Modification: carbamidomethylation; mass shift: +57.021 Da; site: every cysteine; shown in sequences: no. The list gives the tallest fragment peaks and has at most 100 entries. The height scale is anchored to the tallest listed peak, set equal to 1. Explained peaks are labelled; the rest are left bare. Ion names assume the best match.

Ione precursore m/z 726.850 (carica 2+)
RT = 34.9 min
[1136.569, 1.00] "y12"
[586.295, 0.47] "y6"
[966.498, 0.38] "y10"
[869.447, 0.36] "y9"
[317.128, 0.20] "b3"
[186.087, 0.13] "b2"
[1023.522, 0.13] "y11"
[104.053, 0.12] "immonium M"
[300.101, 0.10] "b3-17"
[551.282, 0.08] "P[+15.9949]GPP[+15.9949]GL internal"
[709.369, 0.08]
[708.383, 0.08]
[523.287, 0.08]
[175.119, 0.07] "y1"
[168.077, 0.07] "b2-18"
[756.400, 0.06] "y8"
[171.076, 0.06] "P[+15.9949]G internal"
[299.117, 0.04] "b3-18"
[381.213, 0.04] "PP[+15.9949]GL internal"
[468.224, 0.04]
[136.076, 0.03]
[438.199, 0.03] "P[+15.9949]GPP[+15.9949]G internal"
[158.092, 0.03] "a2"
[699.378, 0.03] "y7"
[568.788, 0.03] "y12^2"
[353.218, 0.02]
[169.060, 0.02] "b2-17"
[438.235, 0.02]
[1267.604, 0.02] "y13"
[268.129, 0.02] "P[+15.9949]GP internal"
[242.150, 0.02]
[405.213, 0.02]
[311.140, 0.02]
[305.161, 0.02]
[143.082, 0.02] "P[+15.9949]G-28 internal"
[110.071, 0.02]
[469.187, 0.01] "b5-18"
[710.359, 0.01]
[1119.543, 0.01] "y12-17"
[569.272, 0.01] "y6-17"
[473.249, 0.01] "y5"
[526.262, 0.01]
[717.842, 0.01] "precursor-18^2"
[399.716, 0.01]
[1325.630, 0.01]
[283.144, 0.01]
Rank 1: QGMP[+15.9949]GPP[+15.9949]GLP[+15.9949]GPSGR
Chance of being right: 90%
Alternative assignments: nothing close
Formula: C60H97N19O21S; Calculated monoisotopic mass: 1451.6827 Da; Matched intensity: 88%; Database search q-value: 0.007; Taxon: Schistosoma mansoni; Residues whose order the peaks leave open: Q1-G2, G11-G14

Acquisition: Sample organism: Schistosoma mansoni. Conditions of this sample: material: esophageal fragment; time: adult, 45 days after mouse infection. The digest was prepared with trypsin.